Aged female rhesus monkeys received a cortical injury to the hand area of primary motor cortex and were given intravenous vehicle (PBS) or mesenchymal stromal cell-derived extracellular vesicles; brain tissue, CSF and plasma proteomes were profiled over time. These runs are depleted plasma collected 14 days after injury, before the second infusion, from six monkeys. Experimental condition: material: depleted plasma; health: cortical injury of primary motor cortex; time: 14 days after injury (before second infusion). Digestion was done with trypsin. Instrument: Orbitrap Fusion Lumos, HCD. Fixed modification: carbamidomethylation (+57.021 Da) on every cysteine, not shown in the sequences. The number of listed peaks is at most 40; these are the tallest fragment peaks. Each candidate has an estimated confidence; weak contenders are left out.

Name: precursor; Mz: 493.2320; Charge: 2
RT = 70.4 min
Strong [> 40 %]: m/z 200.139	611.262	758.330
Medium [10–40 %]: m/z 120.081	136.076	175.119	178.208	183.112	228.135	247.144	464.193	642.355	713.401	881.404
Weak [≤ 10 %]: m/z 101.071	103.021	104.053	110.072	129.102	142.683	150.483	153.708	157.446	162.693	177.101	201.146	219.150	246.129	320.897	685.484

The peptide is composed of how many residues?
Residues: 7.

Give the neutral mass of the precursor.
Neutral mass: 984.449 Da; formula: (m/z − 1.00728) × 2.

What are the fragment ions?
| m/z | ion |
|---|---|
| 175.119 | y1 |
| 464.193 | y3 |
| 611.262 | y4 |
| 758.330 | y5 |
| 228.135 | b2 |
| 200.139 | a2 |
| 120.081 | Imm-F |

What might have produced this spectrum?
- NLFFCER 0.95

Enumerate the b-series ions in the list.
b2.

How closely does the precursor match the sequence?
Theoretical m/z = 493.2316, thus error = +0.7 ppm.

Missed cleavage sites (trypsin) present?
No.

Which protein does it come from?
Cadherin-1 (CDH1, F7H4U0), residues 599 to 605 (not unique: other genes encoding it, 1).